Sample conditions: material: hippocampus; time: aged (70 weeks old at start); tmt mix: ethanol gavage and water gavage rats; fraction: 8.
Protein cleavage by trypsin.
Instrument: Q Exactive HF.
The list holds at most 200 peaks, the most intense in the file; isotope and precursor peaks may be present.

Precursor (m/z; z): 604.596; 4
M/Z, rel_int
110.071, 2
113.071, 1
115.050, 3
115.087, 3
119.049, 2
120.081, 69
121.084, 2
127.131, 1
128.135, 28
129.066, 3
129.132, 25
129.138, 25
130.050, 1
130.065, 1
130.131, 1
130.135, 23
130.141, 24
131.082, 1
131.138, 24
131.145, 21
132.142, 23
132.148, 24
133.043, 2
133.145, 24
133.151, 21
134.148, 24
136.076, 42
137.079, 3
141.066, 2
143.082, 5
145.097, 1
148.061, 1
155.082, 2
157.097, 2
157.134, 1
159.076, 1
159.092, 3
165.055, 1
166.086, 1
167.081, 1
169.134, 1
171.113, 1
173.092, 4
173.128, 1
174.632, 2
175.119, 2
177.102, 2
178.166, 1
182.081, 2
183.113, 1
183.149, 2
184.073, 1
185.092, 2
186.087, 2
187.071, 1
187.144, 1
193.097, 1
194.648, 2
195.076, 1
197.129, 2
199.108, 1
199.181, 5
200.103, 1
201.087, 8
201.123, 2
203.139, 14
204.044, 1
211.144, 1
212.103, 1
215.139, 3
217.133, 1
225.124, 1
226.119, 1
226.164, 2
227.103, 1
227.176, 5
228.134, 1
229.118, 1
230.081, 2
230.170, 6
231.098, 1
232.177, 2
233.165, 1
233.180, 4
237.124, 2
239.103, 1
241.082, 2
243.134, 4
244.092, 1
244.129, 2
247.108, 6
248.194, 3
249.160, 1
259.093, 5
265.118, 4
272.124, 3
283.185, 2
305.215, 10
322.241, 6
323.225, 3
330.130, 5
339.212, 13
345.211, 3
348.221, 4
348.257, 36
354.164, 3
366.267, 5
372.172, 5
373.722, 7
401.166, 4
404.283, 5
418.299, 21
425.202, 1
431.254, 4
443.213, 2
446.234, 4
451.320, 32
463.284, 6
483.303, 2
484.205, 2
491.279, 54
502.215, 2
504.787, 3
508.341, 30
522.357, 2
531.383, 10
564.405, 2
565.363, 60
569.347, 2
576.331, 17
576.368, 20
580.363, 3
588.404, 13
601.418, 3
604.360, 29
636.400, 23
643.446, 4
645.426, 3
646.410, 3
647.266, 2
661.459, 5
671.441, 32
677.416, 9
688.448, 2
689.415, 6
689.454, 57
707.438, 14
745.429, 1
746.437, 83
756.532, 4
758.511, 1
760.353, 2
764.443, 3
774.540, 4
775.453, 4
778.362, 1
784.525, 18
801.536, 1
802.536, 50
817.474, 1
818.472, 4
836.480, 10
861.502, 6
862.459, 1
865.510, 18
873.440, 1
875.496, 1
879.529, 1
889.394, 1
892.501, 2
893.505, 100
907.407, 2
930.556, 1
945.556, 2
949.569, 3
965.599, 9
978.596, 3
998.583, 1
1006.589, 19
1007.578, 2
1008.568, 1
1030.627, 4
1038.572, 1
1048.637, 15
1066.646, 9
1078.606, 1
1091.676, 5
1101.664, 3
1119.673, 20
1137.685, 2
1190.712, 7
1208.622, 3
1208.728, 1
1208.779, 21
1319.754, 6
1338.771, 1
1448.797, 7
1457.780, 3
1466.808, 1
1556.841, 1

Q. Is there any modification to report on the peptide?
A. Yes. On the peptide: a TMTpro tag on the N-terminus and a TMTpro tag on K18.

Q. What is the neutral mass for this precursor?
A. 2414.355 Da, i.e. (m/z − 1.00728) × 4.

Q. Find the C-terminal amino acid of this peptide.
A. K, lysine.

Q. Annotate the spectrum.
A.
ion	m/z
y1 +K[TMTpro]	451.320
y1++	226.164
y2 +G	508.341
y3 +G	565.363
y3++	283.185
y4 +A	636.400
y5 +A	707.438
y6 +E	836.480
y7 +I	949.569
y8 +E	1078.606
b1 +[TMTpro]-L	418.299
b2 +L	531.383
b3 +G	588.404
b4 +T	689.454
b5 +I	802.536
b6 +Y	965.599
b7 +T	1066.646
b8 +A	1137.685
b9 +A	1208.728
b11 +EE	1466.808
y6-H2O	818.472
b4-H2O	671.441
b5-H2O	784.525
b7-H2O	1048.637
b8-H2O	1119.673
b9-H2O	1190.712
b10-H2O	1319.754
b11-H2O	1448.797
a4	661.459
a5	774.540
internal-GG	115.050
internal-AA-CO	115.087
internal-AG	129.066
internal-GT-CO	131.082
internal-GT-H2O	141.066
internal-AA	143.082
internal-TA-CO	145.097
internal-TA-H2O	155.082
internal-GT	159.076
internal-LG	171.113
internal-TA	173.092
internal-AGG	186.087
internal-TI-CO	187.144
internal-TI-H2O	197.129
internal-AAG	200.103
internal-AE	201.087
internal-TI	215.139
internal-EI-H2O	225.124
internal-TAA-H2O	226.119
internal-EE-CO	231.098
internal-YT-CO	237.124
internal-EE-H2O	241.082
internal-EI	243.134
internal-TAA	244.129
internal-YT-H2O	247.108
internal-EE	259.093
internal-YT	265.118
internal-AAE	272.124
internal-AEE	330.130
internal-AAEE	401.166
internal-AEEI	443.213
Y immonium	136.076
whole tag	305.215
tag reporter	127.131
tag reporter	128.135
tag reporter	129.132
tag reporter	129.138
tag reporter	130.131
tag reporter	130.135
tag reporter	130.141
tag reporter	131.138
tag reporter	131.145
tag reporter	132.142
tag reporter	132.148
tag reporter	133.145
tag reporter	133.151
tag reporter	134.148
Y immonium isotope	137.079

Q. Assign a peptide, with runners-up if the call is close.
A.
1) [TMTpro]-LLGTIYTAAEEIEAAGGK[TMTpro] (prob. 0.99)

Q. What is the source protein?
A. Hydroxysteroid dehydrogenase-like protein 2 (Hsdl2, Q4V8F9), residues 50 to 67.

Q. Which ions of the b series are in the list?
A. b1, b2, b3, b4, b5, b6, b7, b8, b9 and b11.

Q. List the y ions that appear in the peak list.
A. y1, y2, y3, y4, y5, y6, y7 and y8.